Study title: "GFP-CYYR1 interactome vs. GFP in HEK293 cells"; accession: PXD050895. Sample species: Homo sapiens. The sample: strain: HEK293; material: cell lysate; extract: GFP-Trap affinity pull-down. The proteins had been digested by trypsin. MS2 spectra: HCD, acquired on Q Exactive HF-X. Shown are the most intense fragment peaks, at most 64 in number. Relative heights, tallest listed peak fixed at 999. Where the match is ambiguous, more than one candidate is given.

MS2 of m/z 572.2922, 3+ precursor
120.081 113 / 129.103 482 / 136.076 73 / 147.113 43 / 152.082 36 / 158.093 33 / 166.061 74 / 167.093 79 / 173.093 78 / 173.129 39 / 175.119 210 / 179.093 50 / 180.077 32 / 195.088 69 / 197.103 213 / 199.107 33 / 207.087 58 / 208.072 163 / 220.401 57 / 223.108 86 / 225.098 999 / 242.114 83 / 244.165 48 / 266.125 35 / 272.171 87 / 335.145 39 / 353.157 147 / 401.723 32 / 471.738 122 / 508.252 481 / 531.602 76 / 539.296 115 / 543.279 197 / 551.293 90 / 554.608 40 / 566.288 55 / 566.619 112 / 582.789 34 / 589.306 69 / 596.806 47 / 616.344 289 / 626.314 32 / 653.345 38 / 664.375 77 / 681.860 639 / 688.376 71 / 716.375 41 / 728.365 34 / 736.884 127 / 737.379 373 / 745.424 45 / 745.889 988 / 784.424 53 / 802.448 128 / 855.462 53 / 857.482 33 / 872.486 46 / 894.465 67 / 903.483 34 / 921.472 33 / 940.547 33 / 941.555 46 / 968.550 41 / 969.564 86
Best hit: SHQGLDRQELSFAAR
Match confidence: 0.99
Could also be: n/a
Molecular formula: C72H115N25O24
Backbone bonds with an ion: 10 of 14
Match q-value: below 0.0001
Protein: Fatty acid synthase (FASN, P49327)
Species: Homo sapiens
Neutral mass: 1713.855 Da
What each peak is: 175.119 -> y_1 | 551.293 -> y_5 | 664.375 -> y_6 | 921.472 -> y_8 | 539.296 -> y_9++ | 596.806 -> y_10++ | 653.345 -> y_11++ | 681.860 -> y_12++ | 745.889 -> y_13++ | 543.279 -> y_14+++ | 225.098 -> b_2 | 353.157 -> b_3 | 582.789 -> b_10++ | 158.093 -> y_1-NH3 | 736.884 -> y_13-H2O++ | 737.379 -> y_13-NH3++ | 207.087 -> b_2-H2O | 335.145 -> b_3-H2O | 197.103 -> a_2 | 566.288 -> precursor-H2O+++ | 566.619 -> precursor-NH3+++ | 266.125 -> int. HQ | 120.081 -> F immonium